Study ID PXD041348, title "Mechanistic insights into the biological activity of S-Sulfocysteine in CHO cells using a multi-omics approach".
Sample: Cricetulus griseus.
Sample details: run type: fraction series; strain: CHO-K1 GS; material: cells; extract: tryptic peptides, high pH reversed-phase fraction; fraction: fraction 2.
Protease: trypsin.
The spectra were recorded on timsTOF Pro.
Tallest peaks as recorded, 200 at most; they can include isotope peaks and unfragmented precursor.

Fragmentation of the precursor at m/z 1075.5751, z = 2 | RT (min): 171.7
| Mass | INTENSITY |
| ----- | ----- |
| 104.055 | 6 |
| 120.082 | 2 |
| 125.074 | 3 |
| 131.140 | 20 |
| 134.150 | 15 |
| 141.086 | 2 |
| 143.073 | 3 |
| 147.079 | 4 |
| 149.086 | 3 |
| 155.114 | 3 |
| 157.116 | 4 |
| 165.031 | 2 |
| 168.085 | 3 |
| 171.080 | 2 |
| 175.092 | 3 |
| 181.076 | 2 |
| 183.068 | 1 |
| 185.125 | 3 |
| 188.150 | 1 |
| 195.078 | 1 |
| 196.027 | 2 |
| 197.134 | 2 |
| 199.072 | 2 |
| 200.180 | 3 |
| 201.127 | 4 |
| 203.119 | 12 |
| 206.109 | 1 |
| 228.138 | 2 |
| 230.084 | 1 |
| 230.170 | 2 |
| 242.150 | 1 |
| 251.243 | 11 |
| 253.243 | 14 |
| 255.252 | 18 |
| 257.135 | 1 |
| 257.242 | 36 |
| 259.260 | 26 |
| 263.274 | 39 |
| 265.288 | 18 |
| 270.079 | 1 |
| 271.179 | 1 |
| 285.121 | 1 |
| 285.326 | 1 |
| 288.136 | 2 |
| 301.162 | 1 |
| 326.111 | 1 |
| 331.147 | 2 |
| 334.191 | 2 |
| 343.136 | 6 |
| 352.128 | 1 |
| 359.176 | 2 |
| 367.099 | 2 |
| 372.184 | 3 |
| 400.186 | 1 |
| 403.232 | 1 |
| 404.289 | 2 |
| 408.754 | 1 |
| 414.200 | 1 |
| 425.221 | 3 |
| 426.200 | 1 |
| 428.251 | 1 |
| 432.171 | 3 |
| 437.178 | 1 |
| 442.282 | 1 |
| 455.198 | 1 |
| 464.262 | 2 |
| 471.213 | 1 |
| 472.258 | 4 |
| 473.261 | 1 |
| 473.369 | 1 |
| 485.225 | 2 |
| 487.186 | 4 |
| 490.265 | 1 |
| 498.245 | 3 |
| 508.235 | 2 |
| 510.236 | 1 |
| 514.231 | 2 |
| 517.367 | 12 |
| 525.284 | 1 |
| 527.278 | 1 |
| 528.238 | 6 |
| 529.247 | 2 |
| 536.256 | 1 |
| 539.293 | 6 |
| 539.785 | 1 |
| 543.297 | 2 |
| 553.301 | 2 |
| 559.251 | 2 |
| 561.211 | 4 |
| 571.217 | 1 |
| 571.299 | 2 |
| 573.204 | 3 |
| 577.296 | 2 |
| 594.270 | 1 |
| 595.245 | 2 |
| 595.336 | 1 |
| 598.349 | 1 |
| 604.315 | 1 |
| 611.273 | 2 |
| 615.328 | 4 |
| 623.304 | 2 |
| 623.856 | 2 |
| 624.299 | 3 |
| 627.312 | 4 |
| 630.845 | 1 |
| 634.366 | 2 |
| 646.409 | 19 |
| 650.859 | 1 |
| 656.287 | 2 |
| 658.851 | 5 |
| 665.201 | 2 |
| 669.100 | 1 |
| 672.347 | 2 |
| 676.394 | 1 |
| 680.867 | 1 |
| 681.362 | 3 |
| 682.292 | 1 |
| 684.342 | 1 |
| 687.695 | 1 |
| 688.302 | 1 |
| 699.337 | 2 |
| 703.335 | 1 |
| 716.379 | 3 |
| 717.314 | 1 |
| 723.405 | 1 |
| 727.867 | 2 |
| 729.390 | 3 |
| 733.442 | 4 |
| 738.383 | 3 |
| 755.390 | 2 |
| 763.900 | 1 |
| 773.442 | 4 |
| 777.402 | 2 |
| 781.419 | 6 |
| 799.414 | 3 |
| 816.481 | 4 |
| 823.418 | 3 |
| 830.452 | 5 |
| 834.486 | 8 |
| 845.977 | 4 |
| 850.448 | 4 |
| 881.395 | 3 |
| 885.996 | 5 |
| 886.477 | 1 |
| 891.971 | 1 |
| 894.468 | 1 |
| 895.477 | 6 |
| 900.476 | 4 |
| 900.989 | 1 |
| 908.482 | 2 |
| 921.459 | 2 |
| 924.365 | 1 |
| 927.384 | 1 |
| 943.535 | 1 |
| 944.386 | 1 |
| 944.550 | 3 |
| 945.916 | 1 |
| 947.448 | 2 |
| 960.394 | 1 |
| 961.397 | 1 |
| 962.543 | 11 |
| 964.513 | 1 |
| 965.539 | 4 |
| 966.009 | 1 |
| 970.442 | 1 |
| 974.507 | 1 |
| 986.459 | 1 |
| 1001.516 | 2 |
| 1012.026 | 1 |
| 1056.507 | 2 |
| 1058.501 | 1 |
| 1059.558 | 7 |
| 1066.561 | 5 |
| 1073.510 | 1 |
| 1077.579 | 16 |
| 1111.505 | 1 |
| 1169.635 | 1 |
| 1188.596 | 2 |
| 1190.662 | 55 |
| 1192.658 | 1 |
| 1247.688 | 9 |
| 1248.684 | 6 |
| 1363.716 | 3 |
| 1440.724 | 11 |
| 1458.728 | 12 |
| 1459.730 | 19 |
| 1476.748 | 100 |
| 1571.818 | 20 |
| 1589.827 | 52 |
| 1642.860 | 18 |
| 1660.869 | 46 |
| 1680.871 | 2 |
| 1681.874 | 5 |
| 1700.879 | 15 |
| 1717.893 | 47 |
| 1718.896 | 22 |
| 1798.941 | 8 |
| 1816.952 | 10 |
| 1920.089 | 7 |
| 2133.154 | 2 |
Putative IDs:
#1 (tmtpro)-VIESTQDLGNDLAGVMAL (confidence 99%)
Mods: a TMTpro tag on the N-terminus
Monoisotopic mass: 2149.1261 Da
Bond coverage: 14 of 17
Stretches of unproven order: N10-D11, M16-L18
Assigned peaks:
ion	m/z
y5	490.265
y12	1188.596
b1	404.289
b2	517.367
b3	646.409
b4	733.442
b5	834.486
b6	962.543
b7	1077.579
b8	1190.662
b9	1247.688
b11	1476.748
b12	1589.827
b13	1660.869
b14	1717.893
b15	1816.952
b5-H2O	816.481
b6-H2O	944.550
b7-H2O	1059.558
b11-H2O	1458.728
b11-NH3	1459.730
b12-H2O	1571.818
b13-H2O	1642.860
b14-NH3	1700.879
b15-H2O	1798.941
prec-H2O^2	1066.561
int LAG	242.150
int GVM	288.136
int AGVM	359.176
int DLGN	400.186
int QDLG	414.200
int STQD	432.171
immonium M	104.055
reporter ion	131.140
reporter ion	134.150
b9 M+1	1248.684
b14 M+1	1718.896